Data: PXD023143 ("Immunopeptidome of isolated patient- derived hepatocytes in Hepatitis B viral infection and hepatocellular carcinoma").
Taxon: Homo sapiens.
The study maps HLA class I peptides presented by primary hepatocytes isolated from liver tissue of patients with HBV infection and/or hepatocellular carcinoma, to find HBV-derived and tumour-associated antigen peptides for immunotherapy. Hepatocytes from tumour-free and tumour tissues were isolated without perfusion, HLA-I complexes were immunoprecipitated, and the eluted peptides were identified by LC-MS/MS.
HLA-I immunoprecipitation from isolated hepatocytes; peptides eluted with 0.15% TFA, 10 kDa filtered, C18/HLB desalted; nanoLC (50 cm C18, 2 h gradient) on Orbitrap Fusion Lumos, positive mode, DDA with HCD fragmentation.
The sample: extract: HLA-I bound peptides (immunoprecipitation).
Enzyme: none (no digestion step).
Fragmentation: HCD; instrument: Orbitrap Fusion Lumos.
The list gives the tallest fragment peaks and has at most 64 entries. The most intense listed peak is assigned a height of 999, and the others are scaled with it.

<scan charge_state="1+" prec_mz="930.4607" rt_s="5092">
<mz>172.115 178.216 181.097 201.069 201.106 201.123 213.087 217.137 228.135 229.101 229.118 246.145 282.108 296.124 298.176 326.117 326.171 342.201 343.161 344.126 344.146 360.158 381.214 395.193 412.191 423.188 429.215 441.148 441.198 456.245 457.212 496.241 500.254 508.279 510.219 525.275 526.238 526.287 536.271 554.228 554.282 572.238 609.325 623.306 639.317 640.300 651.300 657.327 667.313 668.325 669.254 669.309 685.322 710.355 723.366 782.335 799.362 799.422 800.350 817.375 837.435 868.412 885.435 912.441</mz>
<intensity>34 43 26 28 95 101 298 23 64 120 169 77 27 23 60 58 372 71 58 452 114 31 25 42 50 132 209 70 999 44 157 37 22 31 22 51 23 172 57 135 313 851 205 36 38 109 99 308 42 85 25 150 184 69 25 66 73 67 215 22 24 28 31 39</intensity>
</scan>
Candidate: MPDIDLNL
Match probability: 50%
Other contenders: MPDLDLNL (50%)
Leucine and isoleucine cannot be told apart here.
Fragment matches, assuming the first:
- 201.106: a2
- 228.135: y2-H2O
- 229.101: b2
- 246.145: y2
- 326.171: int. PDI
- 342.201: int. IDL
- 343.161: int. DLN
- 344.126: b3
- 344.146: int. DID
- 429.215: a4
- 441.198: int. PDID
- 456.245: y4-H2O
- 457.212: b4
- 554.228: b5-H2O
- 554.282: int. PDIDL
- 572.238: b5
- 657.327: a6
- 667.313: b6-H2O
- 668.325: int. PDIDLN
- 685.322: b6
- 782.335: b7-NH3
- 799.362: b7
- 799.422: y7
- 912.441: p-H2O